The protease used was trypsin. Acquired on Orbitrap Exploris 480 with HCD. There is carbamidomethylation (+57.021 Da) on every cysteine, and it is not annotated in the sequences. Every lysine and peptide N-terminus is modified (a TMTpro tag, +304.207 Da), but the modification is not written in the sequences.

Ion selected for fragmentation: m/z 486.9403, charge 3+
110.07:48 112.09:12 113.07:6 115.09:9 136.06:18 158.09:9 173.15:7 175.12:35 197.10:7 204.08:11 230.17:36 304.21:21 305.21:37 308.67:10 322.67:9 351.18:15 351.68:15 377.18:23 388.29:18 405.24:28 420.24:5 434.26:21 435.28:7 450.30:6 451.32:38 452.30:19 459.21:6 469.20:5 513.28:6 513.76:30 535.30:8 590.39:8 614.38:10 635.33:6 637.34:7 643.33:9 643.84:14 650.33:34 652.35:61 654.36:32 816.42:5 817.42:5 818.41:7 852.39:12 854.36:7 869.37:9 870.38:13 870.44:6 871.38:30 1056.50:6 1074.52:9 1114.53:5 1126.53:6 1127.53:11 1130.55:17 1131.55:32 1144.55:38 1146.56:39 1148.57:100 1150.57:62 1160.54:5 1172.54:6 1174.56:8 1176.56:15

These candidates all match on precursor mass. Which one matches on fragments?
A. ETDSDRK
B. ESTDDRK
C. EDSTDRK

ETDSDRK, listed as A. Matched b and y ions stand at 8 for A, 5 for B and 5 for C.

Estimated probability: 98%
Fragment assignments: R-NH3 immonium 112.09; y2 2+ 304.21; cleaved tag 305.21; y4 2+ 405.24; b1 434.26; y1 451.32; y6 2+ 513.28; b2 535.30; y2-NH3 590.39; b3 650.33; b5 852.39